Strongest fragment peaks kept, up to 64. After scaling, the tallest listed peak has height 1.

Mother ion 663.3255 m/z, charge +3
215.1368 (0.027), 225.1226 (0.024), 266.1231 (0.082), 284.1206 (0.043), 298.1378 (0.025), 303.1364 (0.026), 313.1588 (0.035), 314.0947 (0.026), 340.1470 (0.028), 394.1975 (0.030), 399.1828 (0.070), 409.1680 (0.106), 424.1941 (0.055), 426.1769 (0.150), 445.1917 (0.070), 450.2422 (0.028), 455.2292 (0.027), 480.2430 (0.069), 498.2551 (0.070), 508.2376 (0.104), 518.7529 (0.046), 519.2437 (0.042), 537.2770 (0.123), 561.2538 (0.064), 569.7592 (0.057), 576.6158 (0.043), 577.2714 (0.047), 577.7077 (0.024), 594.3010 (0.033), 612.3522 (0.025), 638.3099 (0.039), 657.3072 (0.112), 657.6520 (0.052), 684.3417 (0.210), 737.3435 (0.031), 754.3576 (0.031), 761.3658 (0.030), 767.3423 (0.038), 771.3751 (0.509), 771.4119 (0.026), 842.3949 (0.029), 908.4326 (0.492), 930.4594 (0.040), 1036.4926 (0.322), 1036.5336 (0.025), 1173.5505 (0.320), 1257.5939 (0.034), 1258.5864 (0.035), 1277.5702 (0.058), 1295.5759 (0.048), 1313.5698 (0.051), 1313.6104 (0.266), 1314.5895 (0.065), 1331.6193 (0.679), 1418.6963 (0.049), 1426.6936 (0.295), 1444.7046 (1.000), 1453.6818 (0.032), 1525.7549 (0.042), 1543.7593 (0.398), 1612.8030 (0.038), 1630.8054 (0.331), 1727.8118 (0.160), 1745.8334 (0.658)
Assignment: ELDSVLGTHQHSFSGFAR
Conf.: 0.99
Modified residues: none
Elemental formula: C87H130N26O28
Error: -0.1 ppm
Cleavages seen: 12 of 17
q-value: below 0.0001
Neutral mass: 1986.955 Da
Fragment annotation:
* 1444.7046 = y13
* 1331.6193 = y12
* 1745.8334 = y16
* 771.3751 = y7
* 908.4326 = y8
* 1543.7593 = y14
* 1630.8054 = y15
* 1036.4926 = y9
* 1173.5505 = y10
* 1426.6936 = y13-H2O
* 1313.6104 = y12-H2O
* 684.3417 = y6
* 1727.8118 = y16-H2O
* 537.2770 = y5
* 657.3072 = y12-H2O++
* 266.1231 = int(HQ)
* 445.1917 = b4
* 1314.5895 = y12-NH3
* 424.1941 = int(GTHQ)
* 657.6520 = precursor-NH3+++
* 518.7529 = y9++
* 1525.7549 = y14-H2O
* 1612.8030 = y15-H2O
* 754.3576 = y7-NH3
* 450.2422 = y4
* 340.1470 = b3-H2O
* 215.1368 = a2
* 225.1226 = b2-H2O

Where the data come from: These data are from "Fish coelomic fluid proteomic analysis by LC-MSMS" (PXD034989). Peptides were generated by digestion with trypsin. The peptides were measured on timsTOF Pro.